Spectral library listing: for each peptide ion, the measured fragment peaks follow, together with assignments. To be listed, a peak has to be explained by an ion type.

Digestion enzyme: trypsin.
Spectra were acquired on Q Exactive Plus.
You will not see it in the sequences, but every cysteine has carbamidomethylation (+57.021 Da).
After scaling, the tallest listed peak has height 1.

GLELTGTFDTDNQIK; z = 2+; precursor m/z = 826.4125
120.081 [0.020] = F immonium
129.102 [0.025] = y1-H2O
130.086 [0.030] = y1-NH3
143.118 [0.712] = a2
147.112 [0.085] = y1
159.076 [0.017] = int TG
171.113 [1.000] = b2
187.145 [0.034] = int LT-CO
197.128 [0.076] = int LT-H2O
215.139 [0.190] = int LT
225.123 [0.063] = int LE-H2O
243.133 [0.136] = int LE
260.197 [0.072] = y2
272.161 [0.103] = a3
282.144 [0.023] = b3-H2O
300.155 [0.709] = b3
326.170 [0.080] = int ELT-H2O
344.182 [0.020] = int ELT
385.244 [0.081] = a4
388.252 [0.058] = y3
401.200 [0.117] = int ELTG
413.242 [0.096] = b4
485.270 [0.020] = y4-NH3
486.291 [0.067] = a5
496.279 [0.031] = b5-H2O
502.300 [0.224] = y4
514.287 [0.087] = b5
541.265 [0.023] = y9²⁺
611.295 [0.024] = y11-H2O²⁺
617.325 [0.092] = y5
654.350 [0.034] = b7-H2O
718.372 [0.249] = y6
816.374 [0.021] = y7-NH3
833.402 [0.272] = y7
980.467 [0.263] = y8
1081.521 [0.203] = y9
1120.531 [0.100] = y10-H2O
1121.519 [0.087] = y10-NH3
1138.540 [0.605] = y10
1221.572 [0.085] = y11-H2O
1239.585 [0.419] = y11
1352.673 [0.084] = y12
Chance of being right: 0.99

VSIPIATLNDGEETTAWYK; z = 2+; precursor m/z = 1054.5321
159.091 [0.121] = W immonium
183.149 [1.000] = int IP-CO
187.107 [0.095] = b2
211.144 [0.713] = int IP
282.180 [0.676] = b3-H2O
310.176 [0.502] = y2
383.229 [0.184] = int PIAT
496.256 [0.100] = y3
904.942 [0.164] = y16²⁺
1084.501 [0.347] = y9
1199.520 [0.188] = y10
1313.569 [0.398] = y11
1426.670 [0.158] = y12
1440.709 [0.142] = b14
1527.698 [0.358] = y13
1598.726 [0.402] = y14
Chance of being right: 0.99

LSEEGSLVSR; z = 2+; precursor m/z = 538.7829
173.128 [0.438] = a2
183.112 [0.194] = b2-H2O
189.088 [0.108] = int SE-CO
201.124 [0.492] = b2
217.082 [0.150] = int SE
262.151 [0.492] = y2
312.156 [0.115] = b3-H2O
361.219 [0.365] = y3
474.307 [0.194] = y4
561.338 [0.158] = y5
618.358 [0.963] = y6
747.403 [1.000] = y7
876.438 [0.744] = y8
963.473 [0.961] = y9
Chance of being right: 0.99

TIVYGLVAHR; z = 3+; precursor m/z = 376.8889
136.076 [0.451] = Y immonium
175.118 [0.132] = y1
185.164 [0.040] = int IV-CO
187.144 [1.000] = a2
213.159 [0.029] = int IV
215.138 [0.127] = b2
221.091 [0.047] = int YG
235.144 [0.315] = int VY-CO
263.139 [0.106] = int VY
320.162 [0.135] = int VYG
383.214 [0.218] = y3
408.228 [0.036] = y7²⁺
482.283 [0.276] = y4
595.368 [0.037] = y5
652.389 [0.457] = y6
815.455 [0.154] = y7
Chance of being right: 0.99

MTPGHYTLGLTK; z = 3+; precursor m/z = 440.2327
110.072 [0.588] = H immonium
129.102 [0.319] = y1-H2O
130.086 [0.287] = y1-NH3
136.076 [0.085] = Y immonium
147.112 [0.472] = y1
167.092 [0.062] = int GH-CO
171.112 [0.123] = int LG
195.087 [0.126] = int GH
205.100 [1.000] = a2
230.149 [0.076] = y2-H2O
233.095 [0.381] = b2
248.161 [0.421] = y2
292.140 [0.253] = int PGH
301.128 [0.059] = int HY
361.247 [0.068] = y3
418.264 [0.306] = y4
455.204 [0.092] = int PGHY
466.762 [0.527] = y8²⁺
495.275 [0.290] = y9²⁺
531.348 [0.093] = y5
543.801 [0.466] = y10²⁺
632.399 [0.319] = y6
795.461 [0.416] = y7
989.533 [0.073] = y9
Chance of being right: 0.99